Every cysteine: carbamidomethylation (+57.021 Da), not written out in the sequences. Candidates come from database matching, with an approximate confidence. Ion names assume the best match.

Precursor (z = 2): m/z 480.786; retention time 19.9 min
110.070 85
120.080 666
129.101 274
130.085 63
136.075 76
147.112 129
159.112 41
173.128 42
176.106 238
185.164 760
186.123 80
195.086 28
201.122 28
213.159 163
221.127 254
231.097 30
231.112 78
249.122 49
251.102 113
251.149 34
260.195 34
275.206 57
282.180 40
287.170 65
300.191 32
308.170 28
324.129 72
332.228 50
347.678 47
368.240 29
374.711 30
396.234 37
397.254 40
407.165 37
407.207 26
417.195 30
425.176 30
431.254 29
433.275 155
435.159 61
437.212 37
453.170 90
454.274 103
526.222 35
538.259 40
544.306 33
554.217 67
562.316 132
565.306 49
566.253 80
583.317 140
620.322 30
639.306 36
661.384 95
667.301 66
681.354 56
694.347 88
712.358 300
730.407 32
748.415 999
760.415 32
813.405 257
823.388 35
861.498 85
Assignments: 147.112 is y(1) | 275.206 is y(2) | 332.228 is y(3) | 433.275 is y(4) | 562.316 is y(5) | 661.384 is y(6) | 748.415 is y(7) | 374.711 is y(7)(2+) | 861.498 is y(8) | 431.254 is y(8)(2+) | 213.159 is b(2) | 300.191 is b(3) | 129.101 is y(1)-H2O | 130.085 is y(1)-NH3 | 544.306 is y(5)-H2O | 730.407 is y(7)-H2O | 282.180 is b(3)-H2O | 185.164 is a(2) | 173.128 is int(IS-CO) | 186.123 is int(GK) | 201.122 is int(IS) | 231.097 is int(ET) | 287.170 is int(TGK) | 417.195 is int(SVET)
Best match: VISVETGKK, 0.99
Mods: none | Matched intensity: 49% | Backbone bonds with an ion: 8 of 8 | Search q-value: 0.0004 | Neutral mass: 959.557 Da
Likely co-fragmented peptide: FTEEGHIK (2+, m/z 480.74): 249.122 is b(2) | 260.195 is y(2) | 397.254 is y(3) | 454.274 is y(4) | 583.317 is y(5) | 712.358 is y(6) | 813.405 is y(7)

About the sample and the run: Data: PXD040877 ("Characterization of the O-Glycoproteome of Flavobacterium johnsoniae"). Source organism: Flavobacterium johnsoniae UW101. Digested with trypsin. The experiment used Orbitrap Fusion Lumos as its mass spectrometer.